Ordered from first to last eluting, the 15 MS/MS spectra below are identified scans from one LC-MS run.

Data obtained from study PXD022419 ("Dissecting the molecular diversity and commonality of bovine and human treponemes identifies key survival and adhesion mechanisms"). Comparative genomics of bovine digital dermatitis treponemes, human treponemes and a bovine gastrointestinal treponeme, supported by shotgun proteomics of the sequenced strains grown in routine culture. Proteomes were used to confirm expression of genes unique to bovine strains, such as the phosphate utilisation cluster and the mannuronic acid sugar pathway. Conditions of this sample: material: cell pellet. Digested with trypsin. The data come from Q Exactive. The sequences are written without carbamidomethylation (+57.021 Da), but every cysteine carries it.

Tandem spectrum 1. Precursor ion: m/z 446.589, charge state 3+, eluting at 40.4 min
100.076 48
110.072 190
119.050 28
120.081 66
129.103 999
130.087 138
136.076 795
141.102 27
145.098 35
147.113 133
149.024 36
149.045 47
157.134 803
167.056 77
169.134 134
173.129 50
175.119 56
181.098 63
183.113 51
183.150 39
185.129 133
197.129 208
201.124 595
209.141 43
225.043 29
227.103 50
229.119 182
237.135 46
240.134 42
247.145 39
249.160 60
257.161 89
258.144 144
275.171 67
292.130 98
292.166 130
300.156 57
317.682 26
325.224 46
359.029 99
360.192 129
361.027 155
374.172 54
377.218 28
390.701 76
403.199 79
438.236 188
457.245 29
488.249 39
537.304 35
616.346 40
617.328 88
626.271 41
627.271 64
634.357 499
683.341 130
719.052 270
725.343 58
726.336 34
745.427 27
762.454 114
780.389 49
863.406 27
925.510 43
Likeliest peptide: ALDLYKPVYQK (99%)
Modified residues: none | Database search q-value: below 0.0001
Annotated peaks: 129.10 = y1-H2O, 130.09 = y1-NH3, 136.08 = immonium Y, 147.11 = y1, 157.13 = a2, 185.13 = b2, 257.16 = y2-H2O, 258.14 = y2-NH3, 275.17 = y2, 300.16 = b3, 317.68 = y5 2+, 325.22 = int(KPV), 360.19 = int(PVY), 438.24 = y3, 488.25 = int(PVYQ), 537.30 = y4, 617.33 = y5-NH3, 634.36 = y5, 745.43 = y6-NH3, 762.45 = y6, 925.51 = y7

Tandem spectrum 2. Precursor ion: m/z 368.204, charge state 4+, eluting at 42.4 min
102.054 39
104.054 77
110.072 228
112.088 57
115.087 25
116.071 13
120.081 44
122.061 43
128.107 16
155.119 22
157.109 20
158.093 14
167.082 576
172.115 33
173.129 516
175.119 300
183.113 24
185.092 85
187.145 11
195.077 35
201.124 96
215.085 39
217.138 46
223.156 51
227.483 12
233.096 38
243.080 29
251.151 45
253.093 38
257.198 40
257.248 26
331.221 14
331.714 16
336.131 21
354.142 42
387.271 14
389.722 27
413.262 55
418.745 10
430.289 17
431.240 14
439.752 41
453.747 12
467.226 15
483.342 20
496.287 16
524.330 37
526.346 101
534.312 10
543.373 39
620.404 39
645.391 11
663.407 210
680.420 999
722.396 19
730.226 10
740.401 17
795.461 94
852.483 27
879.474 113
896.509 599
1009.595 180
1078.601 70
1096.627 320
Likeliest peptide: EMLSLTDHLVRR (99%)
Modified residues: none | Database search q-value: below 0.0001
Annotated peaks: 102.05 = a1, 104.05 = immonium M, 110.07 = immonium H, 112.09 = immonium R-NH3, 157.11 = y1-H2O, 158.09 = y1-NH3, 173.13 = int(LS-CO), 175.12 = y1, 183.11 = int(LS-H2O), 201.12 = int(LS), 223.16 = int(HL-CO), 227.48 = y5 3+, 233.10 = a2, 243.08 = b2-H2O, 251.15 = int(HL), 253.09 = int(DH), 331.22 = y2, 336.13 = int(TDH-H2O), 354.14 = int(TDH), 389.72 = y6-NH3 2+, 413.26 = y3-NH3, 430.29 = y3, 439.75 = y7-H2O 2+, 467.23 = int(LTDH), 526.35 = y4-NH3, 543.37 = y4, 663.41 = y5-NH3, 795.46 = y6, 879.47 = y7-NH3, 896.51 = y7, 1009.60 = y8, 1096.63 = y9

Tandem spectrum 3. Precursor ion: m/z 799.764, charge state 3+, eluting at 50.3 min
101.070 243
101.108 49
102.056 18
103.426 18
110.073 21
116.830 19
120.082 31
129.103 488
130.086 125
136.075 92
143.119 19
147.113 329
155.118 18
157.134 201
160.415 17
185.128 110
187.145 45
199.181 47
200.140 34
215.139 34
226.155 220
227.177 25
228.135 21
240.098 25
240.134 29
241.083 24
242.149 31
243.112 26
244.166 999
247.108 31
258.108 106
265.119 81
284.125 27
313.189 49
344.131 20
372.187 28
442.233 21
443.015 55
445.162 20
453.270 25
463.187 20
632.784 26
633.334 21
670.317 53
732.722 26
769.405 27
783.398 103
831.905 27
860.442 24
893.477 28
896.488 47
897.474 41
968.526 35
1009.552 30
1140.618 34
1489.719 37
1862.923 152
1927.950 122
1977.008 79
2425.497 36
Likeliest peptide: ALQEEKM[+15.9949]DALITERPADLLPK (90%)
Modified residues: oxidation on M7 | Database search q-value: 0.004
Annotated peaks: 101.07 = immonium Q, 101.11 = immonium K, 102.06 = immonium E, 129.10 = y1-H2O, 130.09 = y1-NH3, 147.11 = y1, 157.13 = a2, 185.13 = b2, 187.15 = int(IT-CO), 199.18 = int(LI-CO), 215.14 = int(IT), 226.16 = y2-H2O, 227.18 = int(LI), 240.10 = int(QE-H2O), 242.15 = int(LQ), 244.17 = y2, 258.11 = int(QE), 284.13 = int(PAD), 313.19 = b3, 442.23 = b4, 1927.95 = b17

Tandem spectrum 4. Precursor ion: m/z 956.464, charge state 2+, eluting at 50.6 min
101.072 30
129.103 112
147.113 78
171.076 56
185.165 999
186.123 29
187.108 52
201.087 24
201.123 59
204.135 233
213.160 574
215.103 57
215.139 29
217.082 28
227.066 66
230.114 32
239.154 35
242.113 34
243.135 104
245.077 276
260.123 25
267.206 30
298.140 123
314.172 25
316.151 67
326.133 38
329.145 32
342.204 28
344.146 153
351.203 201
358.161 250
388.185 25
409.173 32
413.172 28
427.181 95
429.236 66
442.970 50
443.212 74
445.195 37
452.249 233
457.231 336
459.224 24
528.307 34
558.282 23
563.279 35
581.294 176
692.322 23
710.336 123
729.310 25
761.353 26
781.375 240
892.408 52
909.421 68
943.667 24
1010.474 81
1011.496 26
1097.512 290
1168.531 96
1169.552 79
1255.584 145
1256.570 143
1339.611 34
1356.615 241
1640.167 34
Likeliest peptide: VIEDVTSASTQAEETFGK (99%)
Modified residues: none | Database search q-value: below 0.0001
Annotated peaks: 101.07 = immonium Q, 129.10 = y1-H2O, 147.11 = y1, 185.17 = a2, 186.12 = y2-H2O, 187.11 = y2-NH3, 201.09 = int(AE), 201.12 = int(VT), 204.14 = y2, 213.16 = b2, 215.10 = int(DV), 215.14 = int(IE-CO), 217.08 = int(ED-CO), 227.07 = int(ED-H2O), 230.11 = int(TQ), 242.11 = int(TSA-H2O), 243.14 = int(IE), 245.08 = int(ED), 260.12 = int(TSA), 298.14 = int(DVT-H2O), 316.15 = int(DVT), 326.13 = int(EDV-H2O), 329.15 = int(QAE), 342.20 = b3, 344.15 = int(EDV), 351.20 = y3, 358.16 = int(IED), 388.19 = int(ASTQ), 429.24 = a4, 445.20 = int(EDVT), 452.25 = y4, 457.23 = b4, 563.28 = y5-H2O, 581.29 = y5, 692.32 = y6-H2O, 710.34 = y6, 781.38 = y7, 892.41 = y8-NH3, 909.42 = y8, 1010.47 = y9, 1097.51 = y10, 1255.58 = y12, 1339.61 = y13-NH3, 1356.62 = y13

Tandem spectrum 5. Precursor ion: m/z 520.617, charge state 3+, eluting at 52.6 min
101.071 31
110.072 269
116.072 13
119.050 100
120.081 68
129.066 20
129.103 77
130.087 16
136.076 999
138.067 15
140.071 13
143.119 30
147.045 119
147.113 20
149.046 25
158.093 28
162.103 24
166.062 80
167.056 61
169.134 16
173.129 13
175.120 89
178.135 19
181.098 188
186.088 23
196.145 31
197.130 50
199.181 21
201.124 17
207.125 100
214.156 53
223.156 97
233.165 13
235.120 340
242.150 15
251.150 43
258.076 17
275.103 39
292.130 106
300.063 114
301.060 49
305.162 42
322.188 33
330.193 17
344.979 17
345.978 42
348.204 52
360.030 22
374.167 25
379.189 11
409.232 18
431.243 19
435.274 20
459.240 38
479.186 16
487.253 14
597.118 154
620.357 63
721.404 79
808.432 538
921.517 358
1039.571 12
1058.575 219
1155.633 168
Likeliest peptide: YQIPHISTGQIFR (99%)
Modified residues: none | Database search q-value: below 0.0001
Annotated peaks: 101.07 = immonium Q, 110.07 = immonium H, 120.08 = immonium F, 136.08 = immonium Y, 158.09 = y1-NH3, 173.13 = int(IS-CO), 175.12 = y1, 186.09 = int(GQ), 201.12 = int(IS), 207.13 = int(PH-CO), 214.16 = int(QI-CO), 223.16 = int(HI-CO), 235.12 = int(PH), 242.15 = int(QI), 251.15 = int(HI), 275.10 = b2-NH3, 292.13 = b2, 305.16 = y2-NH3, 322.19 = y2, 348.20 = int(IPH), 374.17 = int(STGQ), 435.27 = y3, 620.36 = y5, 721.40 = y6, 808.43 = y7, 921.52 = y8, 1058.58 = y9, 1155.63 = y10

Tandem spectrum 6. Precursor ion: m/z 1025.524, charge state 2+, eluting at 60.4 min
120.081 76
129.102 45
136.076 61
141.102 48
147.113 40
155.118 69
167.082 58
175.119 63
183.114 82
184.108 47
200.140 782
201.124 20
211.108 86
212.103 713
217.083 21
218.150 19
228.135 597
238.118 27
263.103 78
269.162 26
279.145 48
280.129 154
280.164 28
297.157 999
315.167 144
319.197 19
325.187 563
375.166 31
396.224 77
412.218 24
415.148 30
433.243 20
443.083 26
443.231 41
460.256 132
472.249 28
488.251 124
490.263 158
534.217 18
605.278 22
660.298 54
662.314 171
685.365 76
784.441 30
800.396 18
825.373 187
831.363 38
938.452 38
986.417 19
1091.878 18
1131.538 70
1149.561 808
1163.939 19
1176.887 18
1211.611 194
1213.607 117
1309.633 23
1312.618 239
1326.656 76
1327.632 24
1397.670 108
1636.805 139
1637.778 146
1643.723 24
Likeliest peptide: NISVPNIYPNLYGDGNTAK (99%)
Modified residues: none | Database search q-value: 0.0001
Annotated peaks: 129.10 = y1-H2O, 136.08 = immonium Y, 147.11 = y1, 184.11 = int(PN-CO), 200.14 = a2, 201.12 = y2-NH3, 211.11 = b2-NH3, 212.10 = int(PN), 218.15 = y2, 228.14 = b2, 297.16 = b3-H2O, 315.17 = b3, 319.20 = y3, 325.19 = int(PNI), 375.17 = int(YPN), 396.22 = b4-H2O, 433.24 = y4, 472.25 = y5-H2O, 488.25 = int(PNIY), 490.26 = y5, 660.30 = int(PNLYGD), 662.31 = y7, 825.37 = y8, 938.45 = y9, 1131.54 = y11-H2O, 1149.56 = y11, 1312.62 = y12, 1636.81 = y15

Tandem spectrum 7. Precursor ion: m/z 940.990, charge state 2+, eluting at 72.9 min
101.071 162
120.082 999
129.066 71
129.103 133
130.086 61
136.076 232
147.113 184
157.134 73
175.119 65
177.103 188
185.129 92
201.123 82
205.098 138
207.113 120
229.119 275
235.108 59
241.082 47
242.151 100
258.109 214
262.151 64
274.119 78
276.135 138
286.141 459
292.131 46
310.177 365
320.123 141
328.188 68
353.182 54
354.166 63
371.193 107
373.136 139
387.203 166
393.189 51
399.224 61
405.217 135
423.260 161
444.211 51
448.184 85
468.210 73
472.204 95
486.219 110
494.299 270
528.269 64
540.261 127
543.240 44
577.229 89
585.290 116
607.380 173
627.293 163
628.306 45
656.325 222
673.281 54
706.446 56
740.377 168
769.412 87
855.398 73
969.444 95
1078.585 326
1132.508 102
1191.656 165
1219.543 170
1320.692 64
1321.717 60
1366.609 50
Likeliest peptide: IDGFQELGAEDVLAIYK (99%)
Modified residues: none | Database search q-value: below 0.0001
Annotated peaks: 101.07 = immonium Q, 120.08 = immonium F, 129.07 = int(GA), 129.10 = y1-H2O, 130.09 = y1-NH3, 136.08 = immonium Y, 147.11 = y1, 157.13 = int(LA-CO), 177.10 = int(GF-CO), 185.13 = int(LA), 201.12 = a2, 205.10 = int(GF), 229.12 = b2, 242.15 = int(LGA), 258.11 = int(QE), 276.14 = int(FQ), 286.14 = b3, 310.18 = y2, 320.12 = int(DGF), 328.19 = int(DVL), 353.18 = int(QEL-H2O), 371.19 = int(QEL), 373.14 = int(GAED), 399.22 = int(DVLA), 423.26 = y3, 448.18 = int(DGFQ), 494.30 = y4, 607.38 = y5, 673.28 = b6-NH3, 706.45 = y6, 1078.59 = y10, 1191.66 = y11, 1320.69 = y12

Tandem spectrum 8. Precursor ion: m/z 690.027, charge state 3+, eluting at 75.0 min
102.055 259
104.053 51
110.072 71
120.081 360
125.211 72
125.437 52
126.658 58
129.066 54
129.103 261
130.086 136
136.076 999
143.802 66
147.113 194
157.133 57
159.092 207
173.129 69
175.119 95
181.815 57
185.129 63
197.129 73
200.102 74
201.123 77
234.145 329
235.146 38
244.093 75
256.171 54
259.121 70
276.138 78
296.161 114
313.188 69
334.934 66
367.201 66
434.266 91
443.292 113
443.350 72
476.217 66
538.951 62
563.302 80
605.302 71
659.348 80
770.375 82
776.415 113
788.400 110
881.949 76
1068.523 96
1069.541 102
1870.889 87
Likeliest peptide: QAIAFGAEIVYENVESLSK (99%)
Modified residues: none | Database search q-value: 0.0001
Annotated peaks: 102.06 = immonium E, 120.08 = immonium F, 129.07 = int(GA), 129.10 = y1-H2O, 130.09 = y1-NH3, 136.08 = immonium Y, 147.11 = y1, 157.13 = int(AI-CO), 173.13 = int(SL-CO), 185.13 = int(AI), 200.10 = b2, 201.12 = int(SL), 234.15 = y2, 244.09 = int(EN), 276.14 = int(AFG), 296.16 = b3-NH3, 313.19 = b3, 367.20 = b4-NH3, 434.27 = y4, 563.30 = y5, 659.35 = b7, 770.38 = b8-H2O, 776.42 = y7, 788.40 = b8, 1068.52 = y9

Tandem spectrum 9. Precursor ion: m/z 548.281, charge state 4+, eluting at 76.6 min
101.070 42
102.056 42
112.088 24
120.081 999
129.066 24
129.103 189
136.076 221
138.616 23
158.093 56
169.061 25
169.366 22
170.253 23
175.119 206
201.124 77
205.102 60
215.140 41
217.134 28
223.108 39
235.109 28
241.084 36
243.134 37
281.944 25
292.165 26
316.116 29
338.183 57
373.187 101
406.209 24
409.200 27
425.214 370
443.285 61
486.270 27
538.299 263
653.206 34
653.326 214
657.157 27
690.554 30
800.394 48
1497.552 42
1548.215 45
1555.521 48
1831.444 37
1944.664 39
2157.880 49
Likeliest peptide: YKNPFQILEEGAFDISYR (90%)
Modified residues: none | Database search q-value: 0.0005
Annotated peaks: 101.07 = immonium Q, 102.06 = immonium E, 112.09 = immonium R-NH3, 120.08 = immonium F, 129.07 = int(GA), 136.08 = immonium Y, 158.09 = y1-NH3, 175.12 = y1, 201.12 = int(IS), 215.14 = int(LE-CO), 243.13 = int(LE), 292.17 = b2, 316.12 = int(EEG), 338.18 = y2, 373.19 = int(PFQ), 406.21 = b3, 425.21 = y3, 486.27 = int(PFQI), 538.30 = y4, 653.33 = y5, 800.39 = y6

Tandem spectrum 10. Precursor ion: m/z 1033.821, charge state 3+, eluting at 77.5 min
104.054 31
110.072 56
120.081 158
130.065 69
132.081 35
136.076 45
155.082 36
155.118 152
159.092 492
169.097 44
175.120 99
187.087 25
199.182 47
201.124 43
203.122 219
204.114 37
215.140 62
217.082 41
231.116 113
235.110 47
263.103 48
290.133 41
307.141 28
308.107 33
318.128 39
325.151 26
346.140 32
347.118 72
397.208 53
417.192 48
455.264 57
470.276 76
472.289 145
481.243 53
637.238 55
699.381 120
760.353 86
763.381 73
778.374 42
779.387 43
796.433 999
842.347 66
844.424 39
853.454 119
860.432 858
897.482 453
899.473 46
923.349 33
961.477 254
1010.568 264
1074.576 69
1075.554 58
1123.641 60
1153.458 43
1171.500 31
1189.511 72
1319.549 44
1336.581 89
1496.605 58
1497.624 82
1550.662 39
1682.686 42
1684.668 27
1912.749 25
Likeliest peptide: VMWCFYEHPAIDFTDIITPGSM[+15.9949]PSLR (90%)
Modified residues: oxidation on M22 | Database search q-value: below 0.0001
Annotated peaks: 104.05 = immonium M, 110.07 = immonium H, 120.08 = immonium F, 136.08 = immonium Y, 155.08 = int(PG), 159.09 = immonium W, 169.10 = int(PA), 175.12 = y1, 201.12 = int(SL), 203.12 = a2, 215.14 = int(IT), 217.08 = int(TD), 231.12 = b2, 235.11 = int(DF-CO), 263.10 = int(DF), 290.13 = int(MW-CO), 308.11 = int(CF), 318.13 = int(MW), 347.12 = int(WC), 397.21 = int(PAID), 417.19 = b3, 455.26 = y4-NH3, 472.29 = y4, 481.24 = y9 2+, 699.38 = y7-CH4SO, 763.38 = y7, 796.43 = y8-CH4SO, 860.43 = y8, 897.48 = y9-CH4SO, 961.48 = y9, 1010.57 = y10-CH4SO, 1074.58 = y10, 1153.46 = b8

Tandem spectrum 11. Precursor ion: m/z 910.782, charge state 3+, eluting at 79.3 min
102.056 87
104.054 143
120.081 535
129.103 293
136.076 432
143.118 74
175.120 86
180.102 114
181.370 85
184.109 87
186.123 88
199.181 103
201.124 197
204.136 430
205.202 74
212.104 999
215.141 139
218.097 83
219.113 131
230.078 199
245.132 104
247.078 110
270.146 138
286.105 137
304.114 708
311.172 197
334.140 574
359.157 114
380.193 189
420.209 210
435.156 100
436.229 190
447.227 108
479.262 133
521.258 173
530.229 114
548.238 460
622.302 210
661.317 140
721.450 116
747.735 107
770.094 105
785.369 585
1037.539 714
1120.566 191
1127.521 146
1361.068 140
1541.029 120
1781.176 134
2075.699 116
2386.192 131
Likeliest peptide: TSDMLIFADIPNVSVDNIYTTTDGK (90%)
Modified residues: none | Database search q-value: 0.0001
Annotated peaks: 104.05 = immonium M, 120.08 = immonium F, 129.10 = y1-H2O, 136.08 = immonium Y, 184.11 = int(PN-CO), 186.12 = y2-H2O, 204.14 = y2, 212.10 = int(PN), 219.11 = int(FA), 230.08 = int(DN), 245.13 = int(ML), 286.11 = b3-H2O, 304.11 = b3, 311.17 = int(PNV), 334.14 = int(FAD), 420.21 = y4, 435.16 = b4, 447.23 = int(IFAD), 521.26 = y5, 530.23 = b5-H2O, 548.24 = b5, 622.30 = y6, 661.32 = b6, 785.37 = y7, 1127.52 = y10

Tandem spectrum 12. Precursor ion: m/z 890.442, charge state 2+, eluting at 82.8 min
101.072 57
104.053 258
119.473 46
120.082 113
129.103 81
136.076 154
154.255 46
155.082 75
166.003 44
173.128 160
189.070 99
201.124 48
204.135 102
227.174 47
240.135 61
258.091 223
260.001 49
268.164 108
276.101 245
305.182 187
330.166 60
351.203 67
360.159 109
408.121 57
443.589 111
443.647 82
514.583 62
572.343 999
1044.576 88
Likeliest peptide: MGSIESMLDMLPGLTGK (90%)
Modified residues: none | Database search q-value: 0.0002
Annotated peaks: 104.05 = immonium M, 129.10 = y1-H2O, 155.08 = int(PG), 173.13 = int(SI-CO), 189.07 = b2, 201.12 = int(SI), 204.14 = y2, 258.09 = b3-H2O, 268.16 = int(LPG), 276.10 = b3, 305.18 = y3, 330.17 = int(SIE), 360.16 = int(MLD), 572.34 = y6, 1044.58 = y10

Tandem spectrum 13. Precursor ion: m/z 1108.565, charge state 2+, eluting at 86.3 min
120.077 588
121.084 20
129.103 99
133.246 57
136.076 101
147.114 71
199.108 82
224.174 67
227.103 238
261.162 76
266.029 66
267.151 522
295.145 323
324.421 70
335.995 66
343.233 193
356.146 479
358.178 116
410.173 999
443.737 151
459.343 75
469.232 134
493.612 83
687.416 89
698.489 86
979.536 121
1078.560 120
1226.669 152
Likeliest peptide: FFDLPEEIFVEYTAATPVK (90%)
Modified residues: none | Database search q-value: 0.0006
Annotated peaks: 129.10 = y1-H2O, 136.08 = immonium Y, 147.11 = y1, 199.11 = int(TP), 227.10 = int(PE), 261.16 = int(IF), 267.15 = a2, 295.15 = b2, 343.23 = y3, 356.15 = int(PEE), 410.17 = b3, 469.23 = int(LPEE), 687.42 = y7, 1078.56 = y10

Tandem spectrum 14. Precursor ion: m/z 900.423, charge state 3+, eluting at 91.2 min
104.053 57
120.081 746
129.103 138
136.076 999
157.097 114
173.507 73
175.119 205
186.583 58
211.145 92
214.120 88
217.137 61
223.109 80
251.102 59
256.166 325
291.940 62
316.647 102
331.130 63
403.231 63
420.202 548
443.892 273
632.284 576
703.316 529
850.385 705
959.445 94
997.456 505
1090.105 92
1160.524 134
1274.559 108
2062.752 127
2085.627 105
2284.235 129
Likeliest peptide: GVVFSDDGSIVSYVNYFFAPDMNR (90%)
Modified residues: none | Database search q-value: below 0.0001
Annotated peaks: 104.05 = immonium M, 120.08 = immonium F, 129.10 = a2, 136.08 = immonium Y, 157.10 = b2, 175.12 = y1, 214.12 = int(VN), 223.11 = int(SY-CO), 251.10 = int(SY), 256.17 = b3, 316.65 = y5 2+, 403.23 = b4, 420.20 = y3, 632.28 = y5, 703.32 = y6, 850.39 = y7, 959.45 = b10-H2O, 997.46 = y8, 1160.52 = y9, 1274.56 = y10

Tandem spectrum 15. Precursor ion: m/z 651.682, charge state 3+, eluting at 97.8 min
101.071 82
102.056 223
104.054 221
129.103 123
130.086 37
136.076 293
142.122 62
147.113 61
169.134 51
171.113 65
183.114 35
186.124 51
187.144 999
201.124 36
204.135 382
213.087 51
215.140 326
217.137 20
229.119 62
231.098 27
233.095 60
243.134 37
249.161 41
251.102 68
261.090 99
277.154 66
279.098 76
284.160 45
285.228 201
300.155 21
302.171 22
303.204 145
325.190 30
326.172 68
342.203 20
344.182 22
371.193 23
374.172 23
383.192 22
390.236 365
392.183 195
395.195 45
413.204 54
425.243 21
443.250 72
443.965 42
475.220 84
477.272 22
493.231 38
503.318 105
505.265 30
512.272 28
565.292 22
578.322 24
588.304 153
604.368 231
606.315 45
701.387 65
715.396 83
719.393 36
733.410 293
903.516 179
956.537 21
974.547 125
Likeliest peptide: TILDYLMEAGLETISVGK (99%)
Modified residues: none | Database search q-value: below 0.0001
Annotated peaks: 102.06 = immonium E, 104.05 = immonium M, 129.10 = y1-H2O, 130.09 = y1-NH3, 136.08 = immonium Y, 147.11 = y1, 171.11 = int(GL), 183.11 = int(IS-H2O), 186.12 = y2-H2O, 187.14 = a2, 201.12 = int(IS), 204.14 = y2, 213.09 = int(ET-H2O), 215.14 = b2, 229.12 = int(LD), 231.10 = int(ET), 233.10 = int(ME-CO), 243.13 = int(LE), 249.16 = int(YL-CO), 251.10 = int(DY-CO), 261.09 = int(ME), 277.15 = int(YL), 279.10 = int(DY), 284.16 = int(TIS-H2O), 300.16 = int(GLE), 302.17 = int(TIS), 303.20 = y3, 326.17 = int(LET-H2O), 342.20 = int(ILD), 344.18 = int(LET), 371.19 = int(EAGL), 374.17 = int(LME), 390.24 = y4, 392.18 = int(LDY), 425.24 = b4-H2O, 443.25 = b4, 503.32 = y5, 505.27 = int(ILDY), 578.32 = a5, 588.30 = b5-H2O, 604.37 = y6, 606.32 = b5, 701.39 = b6-H2O, 715.40 = y7-H2O, 719.39 = b6, 733.41 = y7, 903.52 = y9, 956.54 = y10-H2O, 974.55 = y10